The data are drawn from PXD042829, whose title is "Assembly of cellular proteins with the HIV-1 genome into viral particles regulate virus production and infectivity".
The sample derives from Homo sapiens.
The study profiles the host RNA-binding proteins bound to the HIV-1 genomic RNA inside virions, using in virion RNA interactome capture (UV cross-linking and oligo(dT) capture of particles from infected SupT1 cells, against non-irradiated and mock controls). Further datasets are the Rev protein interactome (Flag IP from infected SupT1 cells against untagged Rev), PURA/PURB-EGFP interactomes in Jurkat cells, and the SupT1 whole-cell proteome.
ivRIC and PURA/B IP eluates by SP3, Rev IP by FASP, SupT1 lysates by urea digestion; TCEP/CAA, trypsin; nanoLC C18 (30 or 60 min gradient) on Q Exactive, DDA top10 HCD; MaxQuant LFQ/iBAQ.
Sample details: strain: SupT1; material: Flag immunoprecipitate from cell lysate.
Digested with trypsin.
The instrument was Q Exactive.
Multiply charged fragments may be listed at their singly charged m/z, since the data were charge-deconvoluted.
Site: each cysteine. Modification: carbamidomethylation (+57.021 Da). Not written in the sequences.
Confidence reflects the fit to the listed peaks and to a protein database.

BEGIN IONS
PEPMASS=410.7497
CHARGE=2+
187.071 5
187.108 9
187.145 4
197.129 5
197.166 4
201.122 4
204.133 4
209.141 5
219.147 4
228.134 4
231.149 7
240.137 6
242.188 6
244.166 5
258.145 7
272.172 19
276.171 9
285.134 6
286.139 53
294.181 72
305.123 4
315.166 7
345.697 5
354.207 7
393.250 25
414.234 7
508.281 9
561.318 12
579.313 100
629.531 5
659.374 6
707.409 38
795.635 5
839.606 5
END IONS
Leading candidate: LKADVFK (0.99)
Mods: none
Calculated monoisotopic mass: 819.4854 Da
Share of listed intensity explained: 73%
Cleavages seen: 5 of 6
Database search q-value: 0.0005
Precursor neutral mass: 819.485 Da
Order taken from the database: F6-K7
Fragment annotation:
187.071 int(AD)
242.188 b2
276.171 y2-H2O
286.139 int(ADV)
294.181 y2
315.166 int(KAD)
345.697 y6-NH3++
354.207 y6++
393.250 y3
414.234 int(KADV)
508.281 y4
579.313 y5
707.409 y6